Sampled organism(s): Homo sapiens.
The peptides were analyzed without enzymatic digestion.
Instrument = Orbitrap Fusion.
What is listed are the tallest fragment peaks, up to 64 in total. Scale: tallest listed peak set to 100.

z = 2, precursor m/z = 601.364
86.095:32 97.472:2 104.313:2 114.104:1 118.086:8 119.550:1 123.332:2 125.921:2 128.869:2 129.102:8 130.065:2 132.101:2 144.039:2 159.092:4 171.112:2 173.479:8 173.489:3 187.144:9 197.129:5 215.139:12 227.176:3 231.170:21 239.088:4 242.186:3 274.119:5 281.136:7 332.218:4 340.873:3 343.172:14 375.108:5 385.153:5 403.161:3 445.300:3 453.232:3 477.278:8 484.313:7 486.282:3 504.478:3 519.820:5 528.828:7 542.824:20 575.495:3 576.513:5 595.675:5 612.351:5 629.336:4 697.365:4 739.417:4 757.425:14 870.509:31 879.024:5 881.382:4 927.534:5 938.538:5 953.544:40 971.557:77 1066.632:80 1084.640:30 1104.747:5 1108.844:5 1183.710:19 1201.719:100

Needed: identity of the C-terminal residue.
Valine (V)

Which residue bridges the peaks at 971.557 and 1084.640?
The peaks are 113.083 apart, matching leucine or isoleucine (L/I) with residue mass 113.084.

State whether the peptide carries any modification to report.
Negative.

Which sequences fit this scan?
1. KLLESWLTLV	0.99

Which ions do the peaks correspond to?
y1+ = 118.086, y2+ = 231.170, y3+ = 332.218, y4+ = 445.300, b2+ = 242.186, b4+ = 484.313, b6+ = 757.425, b7+ = 870.509, b8+ = 971.557, b8++ = 486.282, b9+ = 1084.640, b9++ = 542.824, b6-H2O+ = 739.417, b8-H2O+ = 953.544, b8-H2O++ = 477.278, b9-H2O+ = 1066.632, prec+ = 1201.719, int. LT-CO = 187.144, int. LT-H2O = 197.129, int. LT = 215.139, int. LL = 227.176, int. SW = 274.119, int. ESW-H2O = 385.153, int. ESW = 403.161, Imm-L/I = 86.095, Imm-W = 159.092

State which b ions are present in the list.
b2, b4, b6, b7, b8 and b9.